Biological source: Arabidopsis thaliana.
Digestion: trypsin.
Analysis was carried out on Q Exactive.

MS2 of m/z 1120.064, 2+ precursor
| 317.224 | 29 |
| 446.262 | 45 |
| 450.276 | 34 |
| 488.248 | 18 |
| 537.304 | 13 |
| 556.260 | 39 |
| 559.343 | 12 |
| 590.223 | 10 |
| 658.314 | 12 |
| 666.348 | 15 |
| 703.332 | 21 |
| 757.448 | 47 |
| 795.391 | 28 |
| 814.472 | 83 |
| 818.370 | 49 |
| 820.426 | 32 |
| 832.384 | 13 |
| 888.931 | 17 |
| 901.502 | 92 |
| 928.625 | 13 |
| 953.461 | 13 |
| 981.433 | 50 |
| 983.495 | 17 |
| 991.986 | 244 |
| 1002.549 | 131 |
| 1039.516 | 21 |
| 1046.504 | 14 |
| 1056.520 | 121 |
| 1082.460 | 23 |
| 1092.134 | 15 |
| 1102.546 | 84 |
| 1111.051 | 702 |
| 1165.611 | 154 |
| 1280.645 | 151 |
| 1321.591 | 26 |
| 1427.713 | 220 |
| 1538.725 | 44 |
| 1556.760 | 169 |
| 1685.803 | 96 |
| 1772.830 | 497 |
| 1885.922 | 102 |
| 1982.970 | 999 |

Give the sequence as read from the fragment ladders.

The neutral mass calculated from the precursor m/z 1120.064 and charge 2+ is 2238.113 Da.

The y ions, taken from the C-terminus, build up from water plus a proton (19.018):
y? 317.224: +298.206 = residues left unassigned
y? 446.262: +129.038 = E
y? 559.343: +113.081 = L/I
y? 757.448: +198.105 = maybe P + T; order not shown
y? 814.472: +57.024 = G
y? 901.502: +87.030 = S
y? 1002.549: +101.047 = T
y? 1165.611: +163.062 = Y
y? 1280.645: +115.034 = D
y? 1427.713: +147.068 = F
y? 1556.760: +129.047 = E
y? 1685.803: +129.043 = E
y? 1772.830: +87.027 = S
y? 1885.922: +113.092 = L/I
y? 1982.970: +97.048 = P
Subtracting the last y ion from MH+: 256.15 = maybe K + Q; order not shown

These steps get as far as <256.15>PLSEEFDYTSG<198.105>LE<298.206>, leaving the gaps open. Any L could be I.

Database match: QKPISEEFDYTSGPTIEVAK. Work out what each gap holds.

Gap 256.15 -> QK (256.154)
Gap 198.105 -> PT (198.100)
Gap 298.206 -> VAK (298.200)
Whole peptide: calculated 2238.106 Da, measured 2238.113.

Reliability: near certain
Assigned peaks: 317.224 -> y3, 446.262 -> y4, 559.343 -> y5, 757.448 -> y7, 814.472 -> y8, 901.502 -> y9, 1002.549 -> y10, 1165.611 -> y11, 1280.645 -> y12, 1427.713 -> y13, 1556.760 -> y14, 1685.803 -> y15, 1772.830 -> y16, 1885.922 -> y17, 1982.970 -> y18, 991.986 -> y18++, 1538.725 -> y14-H2O, 450.276 -> b4-NH3, 537.304 -> b5-NH3, 666.348 -> b6-NH3, 795.391 -> b7-NH3, 1321.591 -> b11-NH3, 832.384 -> b15-NH3++, 888.931 -> b16-NH3++, 1111.051 -> precursor-H2O++, 556.260 -> internal-PISEE, 703.332 -> internal-PISEEF